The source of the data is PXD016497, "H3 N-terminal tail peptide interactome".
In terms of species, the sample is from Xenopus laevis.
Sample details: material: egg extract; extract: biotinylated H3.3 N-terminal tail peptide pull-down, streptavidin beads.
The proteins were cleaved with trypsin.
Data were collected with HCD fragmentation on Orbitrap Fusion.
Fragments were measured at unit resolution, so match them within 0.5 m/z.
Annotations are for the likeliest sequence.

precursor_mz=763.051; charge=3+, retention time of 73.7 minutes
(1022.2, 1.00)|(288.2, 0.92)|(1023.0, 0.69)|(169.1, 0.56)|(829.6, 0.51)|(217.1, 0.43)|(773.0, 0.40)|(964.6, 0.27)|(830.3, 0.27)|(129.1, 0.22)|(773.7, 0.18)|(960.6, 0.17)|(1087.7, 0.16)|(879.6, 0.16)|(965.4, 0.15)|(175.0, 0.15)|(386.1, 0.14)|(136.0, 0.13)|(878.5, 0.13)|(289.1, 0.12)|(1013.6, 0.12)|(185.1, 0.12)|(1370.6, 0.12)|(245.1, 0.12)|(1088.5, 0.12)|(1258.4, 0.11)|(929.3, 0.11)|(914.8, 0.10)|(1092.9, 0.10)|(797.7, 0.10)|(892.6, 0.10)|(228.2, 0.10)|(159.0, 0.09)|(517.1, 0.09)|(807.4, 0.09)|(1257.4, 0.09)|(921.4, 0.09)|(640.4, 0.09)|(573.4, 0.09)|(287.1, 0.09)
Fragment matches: y18^2+ = 1022.2, y2 = 288.2, y14^2+ or b15^2+ = 829.6, a2 = 217.1, y13^2+ = 773.0, y17^2+ = 964.6, y19^2+ = 1087.7, y1 = 175.0, y3-17 = 386.1, immonium Y = 136.0, b2 = 245.1
Best hit: LMDGNVITYESTFVSARDIR
Reliability: high
Chemical formula: C99H159N27O33S | Calculated mass: 2286.1314 Da | Cleavages seen: 6 of 19 | Source protein: Zona pellucida sperm-binding protein 4 (zp4.L, Q05AT7) | Protein positions: 243-262 | Precursor neutral mass: 2286.131 Da